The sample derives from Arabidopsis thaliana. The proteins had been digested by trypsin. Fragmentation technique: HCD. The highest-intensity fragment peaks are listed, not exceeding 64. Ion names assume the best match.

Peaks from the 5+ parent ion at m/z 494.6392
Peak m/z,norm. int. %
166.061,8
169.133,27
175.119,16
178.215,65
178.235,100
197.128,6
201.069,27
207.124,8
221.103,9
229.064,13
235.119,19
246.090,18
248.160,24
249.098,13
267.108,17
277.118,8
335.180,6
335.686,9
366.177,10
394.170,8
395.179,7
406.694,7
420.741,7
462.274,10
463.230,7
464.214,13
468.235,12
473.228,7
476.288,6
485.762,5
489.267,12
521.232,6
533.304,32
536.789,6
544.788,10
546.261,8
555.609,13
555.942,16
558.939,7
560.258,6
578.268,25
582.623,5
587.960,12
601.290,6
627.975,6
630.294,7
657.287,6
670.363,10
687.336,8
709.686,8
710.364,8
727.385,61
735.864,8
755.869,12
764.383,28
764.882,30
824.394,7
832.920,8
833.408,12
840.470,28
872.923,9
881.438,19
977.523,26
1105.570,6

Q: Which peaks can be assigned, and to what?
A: internal-PV-28 (169.133) | y1 (175.119) | internal-PV (197.128) | internal-HP-28 (207.124) | b2-17 (229.064) | internal-HP (235.119) | b2 (246.090) | internal-EH-18 (249.098) | internal-EH (267.108) | y6^2 (335.686) | internal-VEH (366.177) | y8^2 (420.741) | y4 (462.274) | internal-PVEH (463.230) | y9^2 (489.267) | y5 (533.304) | y10-17^2 (544.788) | y16^3 (555.609) | y16^3 13C (555.942) | y17^3 (587.960) | y6 (670.363) | y20^3 (709.686) | y7-17 (710.364) | y7 (727.385) | y14^2 (735.864) | y15-17^2 (755.869) | y15^2 (764.383) | y15^2 13C (764.882) | y16-17^2 (824.394) | y16^2 (832.920) | y8 (840.470) | y17-17^2 (872.923) | y17^2 (881.438) | y9 (977.523)

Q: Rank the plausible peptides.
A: MNPVEHPHGGGNHQHIGHASTVR (confidence 99%)

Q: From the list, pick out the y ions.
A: y1, y4, y5, y6, y7, y8, y9, y14, y15, y16, y17 and y20.

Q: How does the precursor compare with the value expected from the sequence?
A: theoretical_mz=494.6398; error=-1.3 ppm.

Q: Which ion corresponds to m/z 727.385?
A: m/z 727.385 is labelled y7, which refers to the last 7 residues (GHASTVR), charge 1+.